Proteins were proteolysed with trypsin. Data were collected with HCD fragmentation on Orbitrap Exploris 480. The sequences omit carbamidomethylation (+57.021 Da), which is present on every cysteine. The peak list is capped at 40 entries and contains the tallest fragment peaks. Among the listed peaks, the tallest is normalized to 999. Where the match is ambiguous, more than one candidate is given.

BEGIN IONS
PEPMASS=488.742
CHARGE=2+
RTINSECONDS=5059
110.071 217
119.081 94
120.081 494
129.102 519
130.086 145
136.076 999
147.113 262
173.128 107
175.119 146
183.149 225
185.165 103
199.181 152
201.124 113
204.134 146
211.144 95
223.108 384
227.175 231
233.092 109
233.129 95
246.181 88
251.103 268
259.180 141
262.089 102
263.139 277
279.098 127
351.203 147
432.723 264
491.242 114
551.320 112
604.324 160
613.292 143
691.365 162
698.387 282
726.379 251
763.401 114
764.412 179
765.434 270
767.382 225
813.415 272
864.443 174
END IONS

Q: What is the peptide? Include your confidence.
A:
1. YDFSLFGK (prob. 99%)

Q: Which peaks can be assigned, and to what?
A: 120.081 = imm F, 129.102 = y1-H2O, 130.086 = y1-NH3, 136.076 = imm Y, 147.113 = y1, 204.134 = y2, 251.103 = a2, 279.098 = b2, 351.203 = y3, 551.320 = y5, 698.387 = y6, 813.415 = y7

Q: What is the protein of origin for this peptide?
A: non-reducing end alpha-L-arabinofuranosidase (DWX27_15865, A0A3E4KYI9, Bacteroides intestinalis), residues 317 to 324; number of other genes with the same peptide: 8.